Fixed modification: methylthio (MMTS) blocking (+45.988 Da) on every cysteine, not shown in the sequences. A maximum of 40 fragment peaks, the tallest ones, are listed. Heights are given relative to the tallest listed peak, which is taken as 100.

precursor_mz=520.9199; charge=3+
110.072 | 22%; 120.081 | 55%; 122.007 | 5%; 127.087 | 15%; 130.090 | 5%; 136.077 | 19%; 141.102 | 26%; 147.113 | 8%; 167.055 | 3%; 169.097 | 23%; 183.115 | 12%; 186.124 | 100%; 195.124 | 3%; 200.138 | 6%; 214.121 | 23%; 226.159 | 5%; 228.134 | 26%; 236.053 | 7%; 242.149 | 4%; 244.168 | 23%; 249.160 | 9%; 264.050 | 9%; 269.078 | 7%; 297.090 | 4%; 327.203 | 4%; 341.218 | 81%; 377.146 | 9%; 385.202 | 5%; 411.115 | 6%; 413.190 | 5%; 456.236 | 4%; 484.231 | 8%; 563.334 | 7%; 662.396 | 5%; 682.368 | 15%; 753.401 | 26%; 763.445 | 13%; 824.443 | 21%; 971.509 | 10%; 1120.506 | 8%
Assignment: NVLNCFAAGFHPPK (confidence 0.99)
Formula: C71H105N19O17S2
Calculated mass: 1559.7377 Da
Mass error: +0.1 ppm
Matched intensity: 68%
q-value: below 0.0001
Fragment matches: 110.07: imm. H; 120.08: imm. F; 147.11: y1+; 186.12: a2+; 200.14: LN-CO internal; 214.12: b2+; 228.13: LN internal; 244.17: y2+; 327.20: b3+; 341.22: y3+; 411.12: NCF internal; 413.19: AGFH internal; 682.37: y6+; 753.40: y7+; 824.44: y8+; 971.51: y9+; 1120.51: y10+

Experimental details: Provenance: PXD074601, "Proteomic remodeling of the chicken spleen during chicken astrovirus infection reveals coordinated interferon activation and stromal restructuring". Sample source (organism): Gallus gallus. Protease: trypsin. The instrument used was Q Exactive.